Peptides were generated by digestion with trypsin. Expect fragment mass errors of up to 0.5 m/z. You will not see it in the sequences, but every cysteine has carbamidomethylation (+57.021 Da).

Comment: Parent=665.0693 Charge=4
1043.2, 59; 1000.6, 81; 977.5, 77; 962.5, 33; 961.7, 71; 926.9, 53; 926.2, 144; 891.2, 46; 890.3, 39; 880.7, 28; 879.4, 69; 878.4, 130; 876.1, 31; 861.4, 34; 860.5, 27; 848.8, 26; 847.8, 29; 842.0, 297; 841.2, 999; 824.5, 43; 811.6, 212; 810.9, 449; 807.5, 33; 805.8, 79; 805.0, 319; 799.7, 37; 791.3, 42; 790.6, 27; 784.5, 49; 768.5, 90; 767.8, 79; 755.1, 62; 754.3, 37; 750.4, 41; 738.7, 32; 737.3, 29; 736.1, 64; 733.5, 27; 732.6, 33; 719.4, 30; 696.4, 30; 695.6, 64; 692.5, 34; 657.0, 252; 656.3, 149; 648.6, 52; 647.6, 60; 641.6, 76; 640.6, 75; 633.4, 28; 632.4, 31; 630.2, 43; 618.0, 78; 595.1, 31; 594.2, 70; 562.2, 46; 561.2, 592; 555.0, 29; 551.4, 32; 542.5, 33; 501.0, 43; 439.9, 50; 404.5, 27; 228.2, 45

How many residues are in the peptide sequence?
24 residues long.

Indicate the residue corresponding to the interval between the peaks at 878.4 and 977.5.
The gap is 99.1, which matches valine (V), residue mass 99.1.

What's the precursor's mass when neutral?
2656.248 Da, obtained as 4 × (m/z − 1.00728).

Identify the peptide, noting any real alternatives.
VQESEYAAVPLSYAHDAHNASEIR
Est. probability: 99%

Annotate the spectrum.
841.2 = y15++, 561.2 = y15+++, 810.9 = y22+++, 805.0 = y22-H2O+++, 657.0 = b18+++, 926.2 = y17++, 878.4 = b8+, 977.5 = b9+, 961.7 = y18++, 1043.2 = y19++, 228.2 = b2+, 692.5 = y12++

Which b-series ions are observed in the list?
b2, b8, b9 and b18.

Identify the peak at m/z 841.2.
For m/z 841.2, the assignment is y15++: the last 15 residues (PLSYAHDAHNASEIR), charge 2+.

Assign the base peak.
m/z 841.2 is due to y15++, that is, the last 15 residues (PLSYAHDAHNASEIR), charge 2+.

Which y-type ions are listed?
y12, y15, y17, y18, y19 and y22.